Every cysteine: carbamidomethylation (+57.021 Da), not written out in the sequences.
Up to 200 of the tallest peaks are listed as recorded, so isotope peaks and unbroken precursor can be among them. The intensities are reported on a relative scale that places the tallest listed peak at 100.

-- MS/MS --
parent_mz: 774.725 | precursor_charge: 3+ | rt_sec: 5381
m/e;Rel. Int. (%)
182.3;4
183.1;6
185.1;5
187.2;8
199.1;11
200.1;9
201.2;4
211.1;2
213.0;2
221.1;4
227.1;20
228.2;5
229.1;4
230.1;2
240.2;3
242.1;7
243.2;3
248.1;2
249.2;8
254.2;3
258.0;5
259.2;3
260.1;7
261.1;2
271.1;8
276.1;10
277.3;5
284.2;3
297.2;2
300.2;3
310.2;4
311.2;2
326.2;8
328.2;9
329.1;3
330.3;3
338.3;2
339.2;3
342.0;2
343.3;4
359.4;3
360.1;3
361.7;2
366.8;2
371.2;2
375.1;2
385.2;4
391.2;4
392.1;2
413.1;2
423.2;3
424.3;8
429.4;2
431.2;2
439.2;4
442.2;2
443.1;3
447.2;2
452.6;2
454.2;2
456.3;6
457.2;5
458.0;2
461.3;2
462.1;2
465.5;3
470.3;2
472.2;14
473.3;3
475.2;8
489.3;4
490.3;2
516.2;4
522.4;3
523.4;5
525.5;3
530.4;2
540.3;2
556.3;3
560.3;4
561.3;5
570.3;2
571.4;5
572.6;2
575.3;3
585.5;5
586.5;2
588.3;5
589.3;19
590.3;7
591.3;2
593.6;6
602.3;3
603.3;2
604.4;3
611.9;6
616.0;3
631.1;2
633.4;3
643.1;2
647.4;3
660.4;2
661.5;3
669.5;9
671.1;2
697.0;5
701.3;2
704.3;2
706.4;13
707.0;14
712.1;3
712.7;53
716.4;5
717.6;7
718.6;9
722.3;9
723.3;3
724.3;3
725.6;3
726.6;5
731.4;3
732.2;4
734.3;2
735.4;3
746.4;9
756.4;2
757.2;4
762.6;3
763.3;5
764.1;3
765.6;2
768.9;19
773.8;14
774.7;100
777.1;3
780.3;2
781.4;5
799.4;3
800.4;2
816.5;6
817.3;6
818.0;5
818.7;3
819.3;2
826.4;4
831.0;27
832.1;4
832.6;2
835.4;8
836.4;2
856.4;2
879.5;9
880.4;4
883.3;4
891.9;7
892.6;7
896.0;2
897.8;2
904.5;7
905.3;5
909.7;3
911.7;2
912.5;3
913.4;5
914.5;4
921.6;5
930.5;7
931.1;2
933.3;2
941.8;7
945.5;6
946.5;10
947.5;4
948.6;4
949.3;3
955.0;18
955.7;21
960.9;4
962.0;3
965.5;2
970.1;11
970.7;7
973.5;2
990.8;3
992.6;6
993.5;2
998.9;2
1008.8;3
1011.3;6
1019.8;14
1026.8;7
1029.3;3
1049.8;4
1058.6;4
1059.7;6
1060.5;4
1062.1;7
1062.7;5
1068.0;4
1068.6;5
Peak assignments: {"248.1": "y2+", "385.2": "y3+", "456.3": "y4+", "722.3": "y6+", "835.4": "y7+", "948.6": "y8+", "697.0": "y12++", "891.9": "y15++", "941.8": "y16++", "1026.8": "y18++", "1062.1": "y19++", "271.1": "b3+", "540.3": "b6+", "799.4": "b8+", "930.5": "b9+", "781.4": "b8-H2O+", "768.9": "precursor-H2O+++", "723.3": "y6+ 13C", "836.4": "y7+ 13C"}
Interpretation: QAALGVMQMVEDTLIEHAHTK
Confidence: 99%
Modified residues: none | Elemental formula: C99H164N28O32S2 | Calculated mass: 2321.1508 Da | Bonds covered: 12 of 20 | Protein match: Insulin-degrading enzyme (Ide, Q9JHR7) | Measured neutral mass: 2321.153 Da | Stretches of unproven order: Q1-A2, L4-G5, M7-Q8, V10-T13, E16-H17, T20-K21

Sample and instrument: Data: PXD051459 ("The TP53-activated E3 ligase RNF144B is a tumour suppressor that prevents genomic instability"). Material from Mus musculus was analysed. The sample: material: oncogene-expressing (E1A, HRas G12V) mouse embryonic fibroblasts; genotype: Rnf144b knockdown (shRNA); medium: DMEM with 10% FBS. Proteins were proteolysed with trypsin. Fragmentation by HCD; spectra measured on Orbitrap Eclipse. Fragment tolerance: 0.5 m/z.